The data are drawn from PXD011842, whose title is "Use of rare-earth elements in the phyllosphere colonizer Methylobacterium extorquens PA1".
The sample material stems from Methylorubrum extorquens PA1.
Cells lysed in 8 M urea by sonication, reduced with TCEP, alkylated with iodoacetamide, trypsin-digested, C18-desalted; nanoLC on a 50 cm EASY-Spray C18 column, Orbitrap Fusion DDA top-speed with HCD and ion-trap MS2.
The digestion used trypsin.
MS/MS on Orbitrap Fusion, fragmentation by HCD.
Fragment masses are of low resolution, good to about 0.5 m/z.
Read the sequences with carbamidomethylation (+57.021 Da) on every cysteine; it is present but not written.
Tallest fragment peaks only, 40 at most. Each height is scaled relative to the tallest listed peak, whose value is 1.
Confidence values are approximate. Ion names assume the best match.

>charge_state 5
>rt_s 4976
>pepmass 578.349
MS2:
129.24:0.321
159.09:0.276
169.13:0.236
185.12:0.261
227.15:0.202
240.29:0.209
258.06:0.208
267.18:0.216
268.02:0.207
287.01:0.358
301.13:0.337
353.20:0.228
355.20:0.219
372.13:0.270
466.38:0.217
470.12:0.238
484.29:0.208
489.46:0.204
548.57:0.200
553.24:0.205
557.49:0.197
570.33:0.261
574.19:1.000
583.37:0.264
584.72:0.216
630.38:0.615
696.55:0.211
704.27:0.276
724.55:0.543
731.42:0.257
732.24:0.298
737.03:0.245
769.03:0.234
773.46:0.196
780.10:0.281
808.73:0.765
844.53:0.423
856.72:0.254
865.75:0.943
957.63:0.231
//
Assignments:
  808.73 y(16)^2
  630.38 y(6)
  844.53 y(8)
  780.10 y(15)^2
  583.37 b(6)
  185.12 a(2)
  731.42 y(7)
  737.03 y(22)^3
  957.63 y(9)
  267.18 y(5)^2 or b(3)-17
Top hit: VLADALPVGPLLIGPAKPAHILTPSVTAR (prob. 90%)
Modified residues: none | Elemental formula: C134H227N35O35 | Backbone bonds with an ion: 8 of 28